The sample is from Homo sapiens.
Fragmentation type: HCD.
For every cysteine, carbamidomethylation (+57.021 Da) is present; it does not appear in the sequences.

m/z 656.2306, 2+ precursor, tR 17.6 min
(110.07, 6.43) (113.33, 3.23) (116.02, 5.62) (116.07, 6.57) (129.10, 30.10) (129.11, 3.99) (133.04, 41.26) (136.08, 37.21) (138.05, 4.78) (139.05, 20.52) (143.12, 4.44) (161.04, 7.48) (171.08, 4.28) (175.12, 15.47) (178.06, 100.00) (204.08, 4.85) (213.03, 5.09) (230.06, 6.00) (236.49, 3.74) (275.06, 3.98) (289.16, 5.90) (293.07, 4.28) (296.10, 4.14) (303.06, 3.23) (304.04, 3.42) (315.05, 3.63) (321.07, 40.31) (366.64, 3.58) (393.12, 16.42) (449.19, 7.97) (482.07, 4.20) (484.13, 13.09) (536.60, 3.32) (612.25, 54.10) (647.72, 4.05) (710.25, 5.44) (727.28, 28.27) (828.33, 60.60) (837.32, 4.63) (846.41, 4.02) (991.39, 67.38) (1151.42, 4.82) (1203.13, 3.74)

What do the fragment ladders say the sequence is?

Given a precursor m/z of 656.2306 and a charge of 2+, the neutral mass equals 1310.447 Da.

y ions, from the C-terminus, starting at water plus a proton (19.018):
y1 175.12: +156.10 = R
y2 289.16: +114.04 = N
y3 449.19: +160.03 = C(+57.02)
y4 612.25: +163.06 = Y
y5 727.28: +115.03 = D
y6 828.33: +101.05 = T
y7 991.39: +163.06 = Y
y8 1151.42: +160.03 = C(+57.02)
Remainder from the last y ion to MH+: 160.03 = C(+57.02)

Stepping through the b ions from the N-terminus, beginning from a proton (1.007):
b2 321.07: +320.06 = tentatively C(+57.02) + C(+57.02)
b3 484.13: +163.06 = Y

So the match is CCYTDYCNR, and its mass works out to 1310.448 Da.

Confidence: almost certain
Ions assigned: 133.04 (a1), 136.08 (imm. Y), 175.12 (y1), 289.16 (y2), 293.07 (a2), 303.06 (b2-H2O), 321.07 (b2), 449.19 (y3), 484.13 (b3), 612.25 (y4), 647.72 (parent-NH3^2+), 710.25 (y5-NH3), 727.28 (y5), 828.33 (y6), 991.39 (y7), 1151.42 (y8)